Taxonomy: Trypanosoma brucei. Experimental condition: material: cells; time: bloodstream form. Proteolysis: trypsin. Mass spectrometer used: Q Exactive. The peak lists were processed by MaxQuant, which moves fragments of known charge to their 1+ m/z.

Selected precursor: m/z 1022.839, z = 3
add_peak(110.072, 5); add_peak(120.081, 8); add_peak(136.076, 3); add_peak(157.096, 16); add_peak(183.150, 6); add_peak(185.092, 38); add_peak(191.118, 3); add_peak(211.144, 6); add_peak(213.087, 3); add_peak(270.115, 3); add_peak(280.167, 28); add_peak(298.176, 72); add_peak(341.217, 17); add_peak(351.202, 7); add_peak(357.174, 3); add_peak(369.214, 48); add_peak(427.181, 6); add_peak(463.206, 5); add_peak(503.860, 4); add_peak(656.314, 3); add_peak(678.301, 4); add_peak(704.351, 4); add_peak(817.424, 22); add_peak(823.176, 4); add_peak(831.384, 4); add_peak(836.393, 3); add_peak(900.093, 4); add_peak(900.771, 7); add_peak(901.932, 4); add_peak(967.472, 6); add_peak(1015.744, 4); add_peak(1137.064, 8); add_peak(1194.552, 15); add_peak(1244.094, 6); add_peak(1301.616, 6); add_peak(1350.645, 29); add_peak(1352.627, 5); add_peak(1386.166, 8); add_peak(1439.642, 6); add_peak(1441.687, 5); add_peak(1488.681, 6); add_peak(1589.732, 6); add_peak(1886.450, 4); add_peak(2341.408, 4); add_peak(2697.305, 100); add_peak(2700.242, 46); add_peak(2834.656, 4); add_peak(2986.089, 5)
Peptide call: SPLAPDVDLDQLAAATHGFSGADLAGIC[Carbamidomethyl]QR 90%
Modifications: carbamidomethylation on C28
Monoisotopic mass: 3065.4876 Da
Intensity explained: 52%
Bonds covered: 9 of 29
Species: Trypanosoma brucei
Neutral mass: 3065.495 Da
Order not fixed by the main ion series: S1-P2, P5-L12, H17-D23, A25-I27, C28-R30
Identified fragments: y3 at 463.21 | y6 at 704.35 | y7 at 817.42 | y14 at 1488.68 | y15 at 1589.73 | y18++ at 901.93 | y28++ at 1441.69 | b2 at 185.09 | b3 at 298.18 | b4 at 369.21 | b3-H2O at 280.17 | b4-H2O at 351.20 | a2 at 157.10 | a4 at 341.22 | int PL-CO at 183.15 | int PL at 211.14 | int PD at 213.09 | int LDQ at 357.17 | int PDVD at 427.18 | imm. H at 110.07 | imm. F at 120.08